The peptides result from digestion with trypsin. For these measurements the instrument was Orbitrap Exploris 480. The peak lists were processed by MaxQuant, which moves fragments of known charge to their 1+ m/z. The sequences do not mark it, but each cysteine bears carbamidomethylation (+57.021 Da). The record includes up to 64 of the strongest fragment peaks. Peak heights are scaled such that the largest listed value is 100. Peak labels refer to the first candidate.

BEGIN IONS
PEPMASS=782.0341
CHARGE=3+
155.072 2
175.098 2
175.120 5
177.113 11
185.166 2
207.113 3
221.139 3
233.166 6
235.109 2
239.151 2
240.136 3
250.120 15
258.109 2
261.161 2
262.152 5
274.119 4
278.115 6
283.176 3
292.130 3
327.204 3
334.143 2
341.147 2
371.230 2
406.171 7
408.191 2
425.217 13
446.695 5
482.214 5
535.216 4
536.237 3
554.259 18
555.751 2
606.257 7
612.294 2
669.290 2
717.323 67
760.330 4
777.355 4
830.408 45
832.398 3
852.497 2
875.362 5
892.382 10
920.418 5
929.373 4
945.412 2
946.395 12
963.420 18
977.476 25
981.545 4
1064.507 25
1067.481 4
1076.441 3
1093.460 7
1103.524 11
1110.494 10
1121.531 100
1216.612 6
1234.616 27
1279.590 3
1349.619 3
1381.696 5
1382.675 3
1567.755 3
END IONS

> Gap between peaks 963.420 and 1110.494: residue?
The difference is 147.074, which corresponds to phenylalanine (F), residue mass 147.068.

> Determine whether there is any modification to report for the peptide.
Yes, it bears carbamylation on K6.

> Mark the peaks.
175.120 (y(1)), 207.113 (internal-SF-CO), 233.166 (internal-FL-CO), 235.109 (internal-SF), 250.120 (a(2)), 258.109 (internal-QE), 261.161 (internal-FL), 262.152 (y(2)), 278.115 (b(2)), 292.130 (internal-YQ), 334.143 (internal-DAF), 406.171 (b(3)), 408.191 (y(3)-NH3), 425.217 (y(3)), 446.695 (b(7)++), 482.214 (b(8)++), 535.216 (b(4)), 554.259 (y(4)), 555.751 (b(9)++), 606.257 (b(5)), 612.294 (b(10)++), 717.323 (y(5)), 760.330 (b(6)-NH3), 777.355 (b(6)), 830.408 (y(6)), 875.362 (b(7)-NH3), 892.382 (b(7)), 945.412 (b(8)-H2O), 946.395 (b(8)-NH3), 963.420 (b(8)), 977.476 (y(7)), 1064.507 (y(8)), 1093.460 (b(9)-NH3), 1103.524 (y(9)-H2O), 1110.494 (b(9)), 1121.531 (y(9)), 1216.612 (y(10)-H2O), 1234.616 (y(10)), 1349.619 (b(12)-H2O), 1381.696 (y(11)), 1567.755 (y(13))

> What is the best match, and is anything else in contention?
NYQEAK[+43.0058]DAFLGSFLYEYSR
Reliability: 0.90

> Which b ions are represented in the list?
b2, b3, b4, b5, b6, b7, b8, b9 and b10.

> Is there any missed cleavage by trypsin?
No missed sites.